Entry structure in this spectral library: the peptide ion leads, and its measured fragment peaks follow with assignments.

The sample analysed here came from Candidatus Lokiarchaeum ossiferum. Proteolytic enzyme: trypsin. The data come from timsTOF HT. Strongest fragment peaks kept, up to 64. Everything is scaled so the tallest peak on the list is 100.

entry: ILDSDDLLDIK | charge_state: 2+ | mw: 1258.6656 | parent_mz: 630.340
ProductMz|rel. int. %|ion
1147.575|4|
1147.547|3|
1146.593|40|y10
1146.558|4|
1098.629|2|
1034.480|5|
1033.507|100|y9
918.480|21|y8
888.401|3|
887.409|4|
887.386|9|
871.466|5|
831.458|4|
831.435|3|y7
829.960|3|
818.409|3|
775.322|7|
774.325|6|
774.300|6|
773.421|5|
756.305|2|
716.425|7|y6
659.287|8|b6
641.283|3|b6-18
621.361|2|
603.394|2|
601.395|4|y5
601.382|4|
589.798|3|
583.349|2|
573.807|3|
573.797|8|y10^2
572.252|2|
566.283|2|
554.230|4|
546.203|10|
529.785|3|
526.738|3|
525.277|3|
520.703|2|
518.188|3|
501.203|3|
498.259|2|
489.311|3|
488.299|8|y4
450.171|3|
436.702|3|
427.722|5|
407.235|3|
384.208|2|
383.191|3|
344.142|4|
342.206|4|b3
325.177|5|
318.094|3|internal DSD
317.149|2|
310.205|3|
260.187|3|
260.182|3|
242.182|2|
229.109|4|
227.178|3|b2
227.172|3|
200.178|3|
Estimated probability: 0.99

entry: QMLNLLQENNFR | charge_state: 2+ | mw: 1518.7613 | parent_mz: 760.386
ProductMz|rel. int. %|ion
1260.668|15|y10
1148.604|17|
1147.585|30|y9
1084.537|9|b9
1034.521|8|
1033.546|38|y8
1032.554|12|
970.974|13|
922.453|11|
920.461|80|y7
919.477|8|
884.428|15|
868.844|9|
867.167|8|
848.441|27|
819.372|14|
808.368|25|
807.378|73|y6
807.354|9|
792.384|12|
791.353|12|
787.451|29|
787.436|8|
779.431|12|
751.872|11|precursor-17^2
751.859|12|
751.383|100|precursor-18^2
751.362|8|
748.416|8|
744.865|7|
742.873|28|
735.358|13|
718.306|9|
716.393|9|
696.341|8|
688.311|8|
680.001|7|
679.342|8|
679.312|63|y5
675.356|11|
674.368|24|
661.773|10|
660.381|8|
651.349|10|
638.810|12|
622.275|29|
622.253|16|
604.234|10|
603.321|13|
600.322|16|b5
583.289|87|b5-17
575.762|9|
556.304|8|
550.275|26|y4
535.242|19|
496.168|10|
490.244|33|
470.205|38|b4-17
467.227|7|
373.189|30|b3
356.161|14|b3-17
341.214|17|
307.147|8|
243.079|8|b2-17
Estimated probability: 0.99

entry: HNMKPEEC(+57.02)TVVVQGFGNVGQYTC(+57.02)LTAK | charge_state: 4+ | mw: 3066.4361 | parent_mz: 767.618
ProductMz|rel. int. %|ion
1325.588|7|b11
1226.539|6|b10
1140.577|8|y10
1042.478|9|b19^2
1041.501|100|y9
1023.982|7|
984.485|29|y8
964.942|35|b17^2 13C
964.436|17|b17^2
907.950|6|
907.936|9|
869.448|10|
856.423|49|y7
844.863|6|
805.861|7|
805.378|33|b14^2
798.362|8|
777.382|7|
776.864|19|b13^2
764.179|6|
764.126|11|
763.612|17|precursor-17^4 13C
763.577|6|
763.361|22|precursor-17^4
759.361|12|
759.100|11|
756.344|10|
735.262|6|
732.343|8|
713.334|39|
712.834|9|b12^2
693.364|37|y6
690.350|6|
689.299|7|
683.319|6|
676.321|55|b18^3
664.297|9|
663.305|52|b11^2
656.318|9|y12^2
656.280|6|
649.300|11|
645.315|7|
637.628|6|
628.295|10|
627.814|6|y11^2
614.758|7|
614.284|6|
613.767|35|b10^2
605.268|8|b10-18^2 13C
604.768|6|b10-18^2
600.281|6|
599.768|12|
592.313|9|y5
586.269|10|b15^3
584.050|6|
571.289|6|
564.245|7|b9^2
537.598|8|
537.252|29|b14^3
521.255|7|y9^2
513.700|6|b8^2
504.213|7|
383.156|6|b3
366.660|6|
Estimated probability: 0.99